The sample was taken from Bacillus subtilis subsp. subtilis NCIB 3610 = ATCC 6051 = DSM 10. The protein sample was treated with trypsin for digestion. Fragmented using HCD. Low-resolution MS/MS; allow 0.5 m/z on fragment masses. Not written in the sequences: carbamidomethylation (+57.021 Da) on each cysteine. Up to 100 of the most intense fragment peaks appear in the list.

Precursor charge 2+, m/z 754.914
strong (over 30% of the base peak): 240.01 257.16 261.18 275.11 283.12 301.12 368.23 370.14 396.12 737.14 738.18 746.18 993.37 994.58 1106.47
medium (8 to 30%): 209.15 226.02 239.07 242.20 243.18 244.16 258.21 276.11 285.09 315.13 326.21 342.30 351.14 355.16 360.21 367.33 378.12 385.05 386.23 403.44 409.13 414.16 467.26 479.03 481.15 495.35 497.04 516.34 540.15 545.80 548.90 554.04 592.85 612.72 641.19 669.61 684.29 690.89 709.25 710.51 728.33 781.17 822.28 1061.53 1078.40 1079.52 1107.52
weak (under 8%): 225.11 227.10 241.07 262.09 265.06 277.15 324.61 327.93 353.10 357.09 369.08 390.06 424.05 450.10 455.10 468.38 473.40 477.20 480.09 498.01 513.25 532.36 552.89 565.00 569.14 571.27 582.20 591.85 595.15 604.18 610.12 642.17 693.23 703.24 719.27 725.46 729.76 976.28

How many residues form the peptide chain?
The peptide has 13 residues.

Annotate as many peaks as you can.
275.11	y2 +KK
516.34	y4 +IQ
728.33	y6 +PD
612.72	y10 2+
285.09	b3 +GNL
781.17	b7
993.37	b9 +PD
1106.47	b10 +I
976.28	b9-NH3
257.16	a3 or y2-H2O
746.18	precursor-H2O 2+
1107.52	b10 13C

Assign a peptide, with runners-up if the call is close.
GNLPNREPDIQKK (0.98)

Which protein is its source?
Isoleucine--tRNA ligase (ileS, Q45477), residues 18 to 30.

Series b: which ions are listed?
b3, b7, b9 and b10.

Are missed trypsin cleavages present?
Missed sites: 2, after R6 and K12.